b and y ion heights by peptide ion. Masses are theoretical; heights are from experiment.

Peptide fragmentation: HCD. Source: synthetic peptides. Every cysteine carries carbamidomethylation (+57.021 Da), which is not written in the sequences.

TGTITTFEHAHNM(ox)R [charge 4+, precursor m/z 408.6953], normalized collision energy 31
[159.08,75] <b2>
[175.12,55] <y1>
[260.12,20] <b3>
[287.13,22] <y4 2+>
[322.15,10] <y2>
[322.65,2] <y5 2+>
[353.16,1] <y8 3+>
[373.21,5] <b4>
[386.84,3] <y9 3+>
[391.18,81] <y6 2+>
[420.52,4] <y10 3+>
[436.20,23] <y3>
[437.54,4] <b12 3+>
[455.70,29] <y7 2+>
[458.22,1] <y11 3+>
[474.26,12] <b5>
[529.24,46] <y8 2+>
[573.26,46] <y4>
[575.30,11] <b6>
[579.76,52] <y9 2+>
[598.79,40] <b11 2+>
[630.28,100] <y10 2+>
[644.29,19] <y5>
[686.82,25] <y11 2+>
[781.35,12] <y6>
[851.41,1] <b8>
[910.39,5] <y7>
[1057.46,1] <y8>
[1158.51,1] <y9>

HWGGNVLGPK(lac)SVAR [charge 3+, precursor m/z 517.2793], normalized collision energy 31
[175.12,100] <y1>
[191.09,5] <b3 2+>
[246.16,11] <y2>
[324.15,7] <b2>
[326.15,3] <b6 2+>
[345.22,7] <y3>
[365.22,19] <y6 2+>
[382.70,4] <b7 2+>
[393.73,23] <y7 2+>
[432.26,34] <y4>
[450.27,3] <y8 2+>
[552.23,31] <b5>
[632.37,38] <y5>
[651.30,54] <b6>
[688.36,7] <b13 2+>
[729.43,25] <y6>
[764.38,9] <b7>
[786.45,51] <y7>
[821.41,6] <b8>
[899.53,6] <y8>

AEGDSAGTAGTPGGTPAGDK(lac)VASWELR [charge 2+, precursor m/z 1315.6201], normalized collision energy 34
[175.12,32] <y1>
[288.20,17] <y2>
[373.14,19] <b4>
[603.32,15] <y4>
[690.36,15] <y5>
[761.39,24] <y6>
[1060.58,40] <y8>
[1400.72,80] <y12>
[1712.86,100] <y16>